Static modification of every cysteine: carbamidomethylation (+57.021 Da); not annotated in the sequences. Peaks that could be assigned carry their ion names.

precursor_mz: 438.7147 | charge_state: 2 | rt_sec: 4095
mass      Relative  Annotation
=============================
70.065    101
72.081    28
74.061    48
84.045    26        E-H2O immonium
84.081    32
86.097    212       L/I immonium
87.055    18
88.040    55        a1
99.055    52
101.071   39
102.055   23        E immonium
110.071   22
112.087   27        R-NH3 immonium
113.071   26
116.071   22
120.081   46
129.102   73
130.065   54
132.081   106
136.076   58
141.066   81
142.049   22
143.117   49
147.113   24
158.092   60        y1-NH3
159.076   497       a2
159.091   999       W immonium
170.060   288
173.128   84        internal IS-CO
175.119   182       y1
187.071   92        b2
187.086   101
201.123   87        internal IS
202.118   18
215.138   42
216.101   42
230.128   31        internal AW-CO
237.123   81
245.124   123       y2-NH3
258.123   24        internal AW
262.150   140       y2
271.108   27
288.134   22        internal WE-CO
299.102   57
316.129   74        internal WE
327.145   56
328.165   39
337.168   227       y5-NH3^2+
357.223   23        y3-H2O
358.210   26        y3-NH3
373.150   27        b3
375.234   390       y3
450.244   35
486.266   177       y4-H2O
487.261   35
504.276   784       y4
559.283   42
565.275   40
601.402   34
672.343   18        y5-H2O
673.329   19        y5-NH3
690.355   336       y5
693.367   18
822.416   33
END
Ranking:
- DAWEISR (confidence 99%)
Mods: none
Explained intensity: 72%
Protein's organism: Mytilus edulis
Neutral mass: 875.415 Da

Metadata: Source organism: Mytilus edulis. The sample: material: digestive gland mitochondria; extract: phosphoprotein enrichment; treatment: hypoxia-reoxygenation (10 min anoxia, 15 min reoxygenation). The proteins underwent trypsin digestion. Acquired on Q Exactive.